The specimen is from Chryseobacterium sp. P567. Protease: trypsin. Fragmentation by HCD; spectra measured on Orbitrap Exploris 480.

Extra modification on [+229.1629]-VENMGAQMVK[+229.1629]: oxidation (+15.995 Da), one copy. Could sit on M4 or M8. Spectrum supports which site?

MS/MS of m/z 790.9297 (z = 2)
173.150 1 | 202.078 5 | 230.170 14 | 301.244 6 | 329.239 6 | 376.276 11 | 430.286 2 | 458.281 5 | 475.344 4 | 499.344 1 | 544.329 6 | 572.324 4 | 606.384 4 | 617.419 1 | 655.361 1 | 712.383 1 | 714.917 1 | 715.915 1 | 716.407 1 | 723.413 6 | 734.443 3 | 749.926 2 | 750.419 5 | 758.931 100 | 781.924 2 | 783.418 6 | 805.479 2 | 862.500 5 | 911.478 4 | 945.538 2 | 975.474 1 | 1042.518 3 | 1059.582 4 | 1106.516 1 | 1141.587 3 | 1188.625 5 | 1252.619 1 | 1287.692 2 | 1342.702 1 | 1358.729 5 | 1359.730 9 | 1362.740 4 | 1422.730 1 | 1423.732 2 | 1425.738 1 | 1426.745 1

The modification must be on M4, not on M8, to fit y(3) at 606.384, y(4) at 734.443 and y(6) at 862.500. Result: site M4, [+229.1629]-VENM[+15.9949]GAQMVK[+229.1629].

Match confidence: very strong, 99%
Identified fragments: cleaved tag at 230.170, a(1) at 301.244, b(1) at 329.239, y(1) at 376.276, a(2) at 430.286, b(2) at 458.281, y(2) at 475.344, a(3) at 544.329, b(3) at 572.324, y(3) at 606.384, b(4)-CH4SO at 655.361, b(5)-CH4SO at 712.383, y(4) at 734.443, precursor-CH4SO(2+) at 758.931, precursor-H2O(2+) at 781.924, b(6)-CH4SO at 783.418, y(5) at 805.479, y(6) at 862.500, b(7)-CH4SO at 911.478, y(7)-CH4SO at 945.538, b(7) at 975.474, b(8)-CH4SO at 1042.518, y(8)-CH4SO at 1059.582, b(8) at 1106.516, b(9)-CH4SO at 1141.587, y(9)-CH4SO at 1188.625, y(9) at 1252.619